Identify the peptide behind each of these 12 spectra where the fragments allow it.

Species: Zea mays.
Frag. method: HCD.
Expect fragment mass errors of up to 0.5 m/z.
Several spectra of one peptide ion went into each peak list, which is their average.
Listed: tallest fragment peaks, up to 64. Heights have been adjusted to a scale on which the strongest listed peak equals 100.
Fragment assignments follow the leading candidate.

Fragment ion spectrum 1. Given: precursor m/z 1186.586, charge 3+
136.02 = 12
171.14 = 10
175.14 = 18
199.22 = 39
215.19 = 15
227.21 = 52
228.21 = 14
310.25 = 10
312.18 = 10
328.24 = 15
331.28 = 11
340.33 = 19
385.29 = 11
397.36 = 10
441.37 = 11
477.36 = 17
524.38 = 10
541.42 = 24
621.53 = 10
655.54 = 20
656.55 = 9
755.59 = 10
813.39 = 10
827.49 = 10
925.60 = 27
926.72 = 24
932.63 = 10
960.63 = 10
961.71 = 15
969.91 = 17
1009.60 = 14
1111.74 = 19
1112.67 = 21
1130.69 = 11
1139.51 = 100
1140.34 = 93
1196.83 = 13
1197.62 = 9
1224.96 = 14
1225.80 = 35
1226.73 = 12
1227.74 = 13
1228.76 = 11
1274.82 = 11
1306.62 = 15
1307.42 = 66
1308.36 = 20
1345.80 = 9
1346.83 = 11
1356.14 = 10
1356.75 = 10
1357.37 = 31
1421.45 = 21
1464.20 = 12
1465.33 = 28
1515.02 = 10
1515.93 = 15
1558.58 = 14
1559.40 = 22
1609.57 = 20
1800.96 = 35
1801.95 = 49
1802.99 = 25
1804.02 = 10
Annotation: 136.02 imm. Y, 175.14 y1, 199.22 a2, 227.21 b2, 331.28 y3, 340.33 b3, 441.37 b4, 524.38 y5-NH3, 541.42 y5, 755.59 y7, 827.49 b8-H2O, 961.71 y17-H2O^2, 1112.67 y10, 1225.80 y22^2, 1307.42 y23^2, 1346.83 y12, 1357.37 y24^2, 1465.33 y26^2, 1515.93 y27^2, 1559.40 y28^2
Hits:
- ILLTSTSEVYGDPLEHPQ(+0.98)TEAYWGNVN(+0.98)PIGVR, probability 0.60
- ILLTSTSEVYGDPLEHPQ(+0.98)TEAYWGN(+0.98)VNPIGVR, probability 0.40
The doubt is over which residue is modified.

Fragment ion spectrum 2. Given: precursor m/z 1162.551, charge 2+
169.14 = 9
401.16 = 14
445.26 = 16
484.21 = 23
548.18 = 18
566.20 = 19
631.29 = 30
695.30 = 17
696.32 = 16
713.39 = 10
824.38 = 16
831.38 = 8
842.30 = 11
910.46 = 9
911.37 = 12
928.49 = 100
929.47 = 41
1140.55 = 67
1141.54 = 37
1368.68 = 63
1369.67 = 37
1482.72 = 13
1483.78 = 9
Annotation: 445.26 y4, 548.18 b5-H2O, 566.20 b5, 631.29 y6, 695.30 b6-H2O, 713.39 b6, 824.38 b7-H2O, 831.38 y8, 842.30 b7, 910.46 y9-H2O, 911.37 y9-NH3, 928.49 y9, 929.47 y9 M+1, 1140.55 y11, 1141.54 y11 M+1, 1368.68 y13, 1369.67 y13 M+1, 1482.72 y14, 1483.78 y14 M+1
Hits:
- FTM(+15.99)GLFENPMPDPSLADQLGK, probability 0.90
PTMs: oxidation on M3 | Matched intensity: 90% | Order not shown by the fragments: F1-L5, P9-M10, P11-D12, S14-L15, A16-D17, Q18-K21

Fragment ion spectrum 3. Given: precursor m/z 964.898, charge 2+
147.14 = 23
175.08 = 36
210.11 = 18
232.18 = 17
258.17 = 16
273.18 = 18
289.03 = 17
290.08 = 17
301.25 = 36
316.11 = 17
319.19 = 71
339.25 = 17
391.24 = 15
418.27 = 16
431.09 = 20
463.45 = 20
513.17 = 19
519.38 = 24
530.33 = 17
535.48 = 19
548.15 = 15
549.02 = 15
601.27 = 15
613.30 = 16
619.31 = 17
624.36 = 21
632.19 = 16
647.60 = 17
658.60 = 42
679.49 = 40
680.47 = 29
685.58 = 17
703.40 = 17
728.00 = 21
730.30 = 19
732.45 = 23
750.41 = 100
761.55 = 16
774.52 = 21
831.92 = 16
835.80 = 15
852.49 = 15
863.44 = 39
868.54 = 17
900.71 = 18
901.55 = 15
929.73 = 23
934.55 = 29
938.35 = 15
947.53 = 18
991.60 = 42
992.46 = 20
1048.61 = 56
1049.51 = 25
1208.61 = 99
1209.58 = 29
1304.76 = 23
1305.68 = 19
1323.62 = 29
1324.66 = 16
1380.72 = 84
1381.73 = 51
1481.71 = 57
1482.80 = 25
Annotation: 175.08 y1, 232.18 y2, 301.25 b3-H2O or y3-H2O, 319.19 y3 or b3, 418.27 y4, 431.09 b4-NH3, 519.38 y5, 679.49 y6, 703.40 b7-H2O, 732.45 y7-H2O or y15-H2O^2, 750.41 y7, 863.44 y8, 934.55 y9, 938.35 b9, 991.60 y10, 992.46 y10 M+1, 1048.61 y11, 1049.51 y11 M+1, 1208.61 y12, 1209.58 y12 M+1, 1323.62 y13, 1324.66 y13 M+1, 1380.72 y14, 1381.73 y14 M+1, 1481.71 y15, 1482.80 y15 M+1
Hits:
- GTC(+57.02)Q(+0.98)TGDC(+57.02)GGALAC(+57.02)TVSGR, probability 0.98
PTMs: carbamidomethylation on C3, deamidation on Q4, carbamidomethylation on C8 and carbamidomethylation on C14 | Matched intensity: 59% | Order not shown by the fragments: G1-Q4, V16-S17

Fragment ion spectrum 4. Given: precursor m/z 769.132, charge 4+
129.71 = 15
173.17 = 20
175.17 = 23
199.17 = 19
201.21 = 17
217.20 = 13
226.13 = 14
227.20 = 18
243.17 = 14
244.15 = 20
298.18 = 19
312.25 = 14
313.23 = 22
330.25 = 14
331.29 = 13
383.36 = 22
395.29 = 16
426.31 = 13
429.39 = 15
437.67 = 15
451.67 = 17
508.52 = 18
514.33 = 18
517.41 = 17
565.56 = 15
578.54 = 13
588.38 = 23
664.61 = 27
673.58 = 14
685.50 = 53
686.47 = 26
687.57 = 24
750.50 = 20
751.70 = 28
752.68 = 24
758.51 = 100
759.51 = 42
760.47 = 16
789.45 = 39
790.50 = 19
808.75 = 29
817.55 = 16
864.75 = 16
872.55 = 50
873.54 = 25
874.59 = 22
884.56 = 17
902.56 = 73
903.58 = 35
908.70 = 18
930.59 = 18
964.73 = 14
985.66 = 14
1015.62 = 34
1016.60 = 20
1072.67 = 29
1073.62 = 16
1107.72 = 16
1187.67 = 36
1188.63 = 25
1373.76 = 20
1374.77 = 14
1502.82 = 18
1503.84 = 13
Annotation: 175.17 y1, 383.36 y3, 395.29 b7^2, 508.52 b9^2, 514.33 y4, 565.56 b10^2, 673.58 b12^2, 758.51 y6, 759.51 y6 M+1, 789.45 b7, 790.50 b7 M+1, 808.75 y14^2, 872.55 y7, 873.54 y7 M+1, 884.56 b8-H2O, 902.56 b8, 903.58 b8 M+1, 908.70 y16^2, 985.66 y8, 1015.62 b9, 1016.60 b9 M+1, 1072.67 y9, 1073.62 y9 M+1, 1187.67 y10, 1188.63 y10 M+1, 1373.76 y12, 1374.77 y12 M+1, 1502.82 y13, 1503.84 y13 M+1
Hits:
- KGHSYSEIINESLIESVDSLNPFMHAR, probability 0.99
PTMs: none | Matched intensity: 55% | Order not shown by the fragments: K1-E7, S16-V17, P22-F23, H25-A26

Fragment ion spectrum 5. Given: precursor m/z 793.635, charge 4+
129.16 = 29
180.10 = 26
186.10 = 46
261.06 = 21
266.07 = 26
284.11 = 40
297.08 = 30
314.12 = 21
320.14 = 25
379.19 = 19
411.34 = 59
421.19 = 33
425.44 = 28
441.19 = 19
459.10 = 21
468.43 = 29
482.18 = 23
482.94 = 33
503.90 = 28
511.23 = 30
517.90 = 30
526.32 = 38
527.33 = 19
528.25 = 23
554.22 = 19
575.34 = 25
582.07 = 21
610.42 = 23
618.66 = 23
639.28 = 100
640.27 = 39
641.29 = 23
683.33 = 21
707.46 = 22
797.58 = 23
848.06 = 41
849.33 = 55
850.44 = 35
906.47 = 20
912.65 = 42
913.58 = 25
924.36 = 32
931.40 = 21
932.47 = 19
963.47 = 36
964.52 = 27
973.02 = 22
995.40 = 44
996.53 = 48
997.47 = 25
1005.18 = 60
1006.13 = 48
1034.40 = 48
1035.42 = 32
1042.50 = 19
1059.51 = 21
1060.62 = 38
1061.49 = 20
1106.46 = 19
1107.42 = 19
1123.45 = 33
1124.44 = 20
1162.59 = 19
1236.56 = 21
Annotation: 261.06 b2, 266.07 y2-H2O, 284.11 y2, 320.14 b5^2, 421.19 y3, 425.44 b7^2, 482.18 b9^2, 511.23 b4, 517.90 b10^2, 610.42 b12^2, 639.28 b5, 640.27 b5 M+1, 683.33 y11^2, 797.58 y13^2, 848.06 y14^2, 849.33 b7, 850.44 b7 M+1, 906.47 b8, 912.65 y15^2, 924.36 y7, 963.47 b9, 964.52 b9 M+1, 995.40 y8, 1005.18 y17^2, 1034.40 b10, 1035.42 b10 M+1, 1106.46 y9-NH3, 1123.45 y9, 1162.59 b11, 1236.56 y10
Hits:
- IM(+15.99)IHQPLGGAQGQ(+0.98)ETDLEIQANEM(+15.99)LHHK, probability 0.80
- IM(+15.99)IHQPLGGAQ(+0.98)GQETDLEIQANEM(+15.99)LHHK, probability 0.15
The doubt is over which residue is modified.

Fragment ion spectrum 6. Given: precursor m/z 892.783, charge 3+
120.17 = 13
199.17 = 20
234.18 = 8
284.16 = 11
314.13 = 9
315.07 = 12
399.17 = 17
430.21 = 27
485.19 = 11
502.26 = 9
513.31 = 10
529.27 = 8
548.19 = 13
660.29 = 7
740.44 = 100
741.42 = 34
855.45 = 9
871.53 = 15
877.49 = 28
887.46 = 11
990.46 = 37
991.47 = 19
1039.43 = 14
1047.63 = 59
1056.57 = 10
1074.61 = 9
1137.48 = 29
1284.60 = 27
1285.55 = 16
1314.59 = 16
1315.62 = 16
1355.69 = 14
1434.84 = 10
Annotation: 120.17 imm. F, 234.18 b3-H2O, 399.17 b4, 513.31 y4-NH3, 660.29 y17-H2O^3, 740.44 y6, 741.42 y6 M+1, 877.49 y7, 990.46 y8, 991.47 y8 M+1, 1047.63 y18^2, 1056.57 b11, 1434.84 y12
Hits:
- GHGM(+15.99)LAPFTAGWQSNDLHPLIIER, probability 0.90
PTMs: oxidation on M4 | Matched intensity: 55% | Order not shown by the fragments: G1-M4, L5-A6, P7-G11, Q13-D16, P19-R24

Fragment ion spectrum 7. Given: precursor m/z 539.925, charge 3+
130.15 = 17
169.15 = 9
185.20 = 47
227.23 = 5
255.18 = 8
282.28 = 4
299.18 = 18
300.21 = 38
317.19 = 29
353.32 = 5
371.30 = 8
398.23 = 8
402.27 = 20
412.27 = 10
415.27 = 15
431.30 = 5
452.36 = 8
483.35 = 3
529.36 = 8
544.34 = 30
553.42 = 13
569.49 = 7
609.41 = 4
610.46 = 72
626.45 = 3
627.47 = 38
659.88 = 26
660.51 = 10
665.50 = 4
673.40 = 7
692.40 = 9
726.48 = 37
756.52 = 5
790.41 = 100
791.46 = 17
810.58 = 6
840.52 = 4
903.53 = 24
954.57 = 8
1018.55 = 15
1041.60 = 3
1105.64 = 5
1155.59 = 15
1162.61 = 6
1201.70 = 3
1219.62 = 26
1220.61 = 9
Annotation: 130.15 y1-NH3, 169.15 b2-H2O, 282.28 b3-H2O, 300.21 b3, 371.30 a4, 398.23 y3-NH3, 415.27 y3, 452.36 y7^2, 544.34 y4, 553.42 y9^2, 610.46 y11^2, 659.88 y12^2, 673.40 y5-H2O, 790.41 y6, 791.46 y6 M+1, 903.53 y7, 1018.55 y8, 1105.64 y9, 1162.61 y10, 1219.62 y11, 1220.61 y11 M+1
Hits:
- GELVGGSDIVM(+15.99)EMHK, probability 0.90
- GELVGGSDIVMEM(+15.99)HK, probability 0.10
The doubt is over which residue is modified.
PTMs: oxidation on M11 | Matched intensity: 59% | Order not shown by the fragments: G1-L3, V10-M11, M13-K15

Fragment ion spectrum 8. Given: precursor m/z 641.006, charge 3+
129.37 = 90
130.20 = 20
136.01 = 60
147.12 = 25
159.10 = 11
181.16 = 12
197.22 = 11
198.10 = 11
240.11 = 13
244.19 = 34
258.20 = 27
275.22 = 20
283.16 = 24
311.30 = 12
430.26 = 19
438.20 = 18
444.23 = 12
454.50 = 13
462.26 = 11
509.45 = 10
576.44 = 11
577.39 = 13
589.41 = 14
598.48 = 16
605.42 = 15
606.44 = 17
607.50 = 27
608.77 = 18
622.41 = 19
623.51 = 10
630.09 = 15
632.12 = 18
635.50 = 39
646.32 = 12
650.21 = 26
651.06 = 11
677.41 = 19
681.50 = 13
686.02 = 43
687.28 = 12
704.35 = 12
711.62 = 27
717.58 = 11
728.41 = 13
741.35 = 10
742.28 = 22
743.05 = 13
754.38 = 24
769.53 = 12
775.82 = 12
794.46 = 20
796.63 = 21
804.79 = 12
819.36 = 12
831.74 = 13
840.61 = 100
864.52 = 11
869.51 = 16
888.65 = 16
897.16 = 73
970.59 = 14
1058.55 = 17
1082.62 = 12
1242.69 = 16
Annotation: 136.01 imm. Y, 147.12 y1, 258.20 y2-NH3, 275.22 y2, 438.20 y3, 598.48 y15^3, 605.42 y5-NH3, 622.41 y5, 623.51 y5 M+1, 650.21 b11^2, 686.02 b12^2, 711.62 y12^2, 742.28 b13^2, 775.82 y13^2, 840.61 y14^2, 897.16 y15^2
Hits:
- KIEETRDQLADALYQK, probability 0.99
PTMs: none | Matched intensity: 39% | Order not shown by the fragments: T5-D11

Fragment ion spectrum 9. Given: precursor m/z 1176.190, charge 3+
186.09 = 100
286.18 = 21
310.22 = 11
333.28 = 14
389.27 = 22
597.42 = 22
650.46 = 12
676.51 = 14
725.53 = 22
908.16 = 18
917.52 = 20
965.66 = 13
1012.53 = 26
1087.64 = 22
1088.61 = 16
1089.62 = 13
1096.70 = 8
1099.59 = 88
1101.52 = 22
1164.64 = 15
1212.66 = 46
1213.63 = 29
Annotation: 186.09 b2, 310.22 y2, 650.46 b6, 725.53 y6, 1099.59 y10, 1212.66 y11, 1213.63 y11 M+1
Hits:
- GQVMFSISPQEHYFDC(+57.02)PYQISSEAEGQTYK, probability 0.60

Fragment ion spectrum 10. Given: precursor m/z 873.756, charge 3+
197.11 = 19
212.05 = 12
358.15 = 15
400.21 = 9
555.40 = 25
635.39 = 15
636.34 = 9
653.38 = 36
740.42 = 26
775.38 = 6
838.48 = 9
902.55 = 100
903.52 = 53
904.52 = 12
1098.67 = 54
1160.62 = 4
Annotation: 212.05 b3, 400.21 b5, 555.40 y5, 635.39 y6-NH3, 740.42 b8-NH3, 838.48 b9-H2O, 902.55 y8, 903.52 y8 M+1, 1098.67 y10, 1160.62 y21^2
Hits:
- GGPSTPM(+15.99)LVSS(+79.97)PSLNPVYSPPPSVR, probability 0.45
- GGPSTPM(+15.99)LVS(+79.97)SPSLNPVYSPPPSVR, probability 0.20
- GGPSTPM(+15.99)LVSSPS(+79.97)LNPVYSPPPSVR, probability 0.15
- GGPST(+79.97)PM(+15.99)LVSSPSLNPVYSPPPSVR, probability 0.05
The doubt is over which residue is modified.

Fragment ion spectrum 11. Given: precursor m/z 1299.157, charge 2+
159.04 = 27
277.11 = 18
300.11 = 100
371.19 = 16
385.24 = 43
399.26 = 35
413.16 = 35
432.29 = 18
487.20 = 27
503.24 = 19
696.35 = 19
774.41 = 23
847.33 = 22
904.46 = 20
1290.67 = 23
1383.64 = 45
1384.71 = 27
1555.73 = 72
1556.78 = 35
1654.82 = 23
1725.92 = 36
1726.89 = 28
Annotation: 300.11 b3, 385.24 a4, 413.16 b4, 774.41 y6-NH3, 904.46 y7, 1383.64 y11, 1555.73 y13, 1556.78 y13 M+1, 1654.82 y14, 1725.92 y15, 1726.89 y15 M+1
Hits:
- LADLVGFGVAVATGMQYLENFPER, probability 0.90
PTMs: none | Matched intensity: 65% | Order not shown by the fragments: L1-D3, V5-V9, A12-T13, G14-Y17, L18-R24

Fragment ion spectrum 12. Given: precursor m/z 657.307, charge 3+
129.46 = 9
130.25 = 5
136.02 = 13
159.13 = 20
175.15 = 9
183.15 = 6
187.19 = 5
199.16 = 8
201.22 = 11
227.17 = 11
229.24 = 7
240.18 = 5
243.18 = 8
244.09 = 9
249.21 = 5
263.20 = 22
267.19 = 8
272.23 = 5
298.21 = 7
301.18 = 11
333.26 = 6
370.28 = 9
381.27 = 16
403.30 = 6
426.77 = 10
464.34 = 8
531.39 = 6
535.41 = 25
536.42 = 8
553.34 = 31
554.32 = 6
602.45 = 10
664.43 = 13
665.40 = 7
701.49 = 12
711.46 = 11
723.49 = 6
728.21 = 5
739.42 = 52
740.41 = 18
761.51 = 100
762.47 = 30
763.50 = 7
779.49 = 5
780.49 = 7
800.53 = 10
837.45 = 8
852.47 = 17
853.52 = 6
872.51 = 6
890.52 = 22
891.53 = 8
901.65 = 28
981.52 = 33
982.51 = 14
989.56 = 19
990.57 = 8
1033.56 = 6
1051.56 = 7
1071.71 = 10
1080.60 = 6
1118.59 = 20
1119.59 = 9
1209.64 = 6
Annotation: 159.13 imm. W, 175.15 y1, 229.24 y2-NH3, 249.21 b2-H2O, 267.19 b2, 333.26 y3, 370.28 b6^2, 381.27 y7^2, 426.77 b7^2, 464.34 y4, 535.41 y5, 536.42 y5 M+1, 553.34 b5, 554.32 b5 M+1, 664.43 y6, 665.40 y6 M+1, 711.46 a6, 739.42 b6, 740.41 b6 M+1, 761.51 y7, 762.47 y7 M+1, 852.47 b7 or y15^2, 872.51 y8-H2O, 890.52 y8, 891.53 y8 M+1, 981.52 b8, 982.51 b8 M+1, 989.56 y9, 990.57 y9 M+1, 1080.60 b9, 1118.59 y10, 1119.59 y10 M+1, 1209.64 b10
Hits:
- HETGQWIEVEPEAMSAR, probability 0.99
PTMs: none | Matched intensity: 68% | Order not shown by the fragments: H1-E2, T3-Q5, S15-A16